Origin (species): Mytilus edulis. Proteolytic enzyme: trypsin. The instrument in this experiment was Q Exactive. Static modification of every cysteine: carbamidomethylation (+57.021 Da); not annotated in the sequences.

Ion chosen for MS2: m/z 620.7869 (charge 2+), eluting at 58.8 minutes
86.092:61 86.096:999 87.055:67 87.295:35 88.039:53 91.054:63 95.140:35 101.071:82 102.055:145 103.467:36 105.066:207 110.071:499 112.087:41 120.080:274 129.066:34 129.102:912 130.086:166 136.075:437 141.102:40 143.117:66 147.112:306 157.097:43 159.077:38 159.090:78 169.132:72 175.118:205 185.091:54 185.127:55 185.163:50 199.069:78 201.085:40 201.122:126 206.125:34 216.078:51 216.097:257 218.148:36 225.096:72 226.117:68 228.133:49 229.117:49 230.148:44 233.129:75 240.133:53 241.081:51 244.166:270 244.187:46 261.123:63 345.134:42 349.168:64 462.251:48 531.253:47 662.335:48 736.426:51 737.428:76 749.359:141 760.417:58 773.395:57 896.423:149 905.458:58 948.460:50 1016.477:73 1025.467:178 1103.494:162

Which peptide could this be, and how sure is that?
SQEFSAELSDK 99%

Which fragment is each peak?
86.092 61 none
86.096 999 immonium L/I
87.055 67 none
87.295 35 none
88.039 53 immonium D
91.054 63 none
95.140 35 none
101.071 82 immonium Q
102.055 145 immonium E
103.467 36 none
105.066 207 none
110.071 499 none
112.087 41 none
120.080 274 immonium F
129.066 34 none
129.102 912 y1-H2O+
130.086 166 y1-NH3+
136.075 437 none
141.102 40 none
143.117 66 none
147.112 306 y1+
157.097 43 none
159.077 38 none
159.090 78 none
169.132 72 none
175.118 205 none
185.091 54 none
185.127 55 none
185.163 50 none
199.069 78 b2-NH3+
201.085 40 none
201.122 126 none
206.125 34 none
216.078 51 none
216.097 257 b2+
218.148 36 none
225.096 72 none
226.117 68 none
228.133 49 none
229.117 49 none
230.148 44 none
233.129 75 none
240.133 53 none
241.081 51 none
244.166 270 none
244.187 46 none
261.123 63 none
345.134 42 b3+
349.168 64 y3+
462.251 48 y4+
531.253 47 none
662.335 48 y6+
736.426 51 none
737.428 76 none
749.359 141 y7+
760.417 58 none
773.395 57 none
896.423 149 y8+
905.458 58 none
948.460 50 none
1016.477 73 none
1025.467 178 y9+
1103.494 162 none

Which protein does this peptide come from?
NGEF (MEDL_27258, A0A8S3S4E4), residues 1203 to 1213.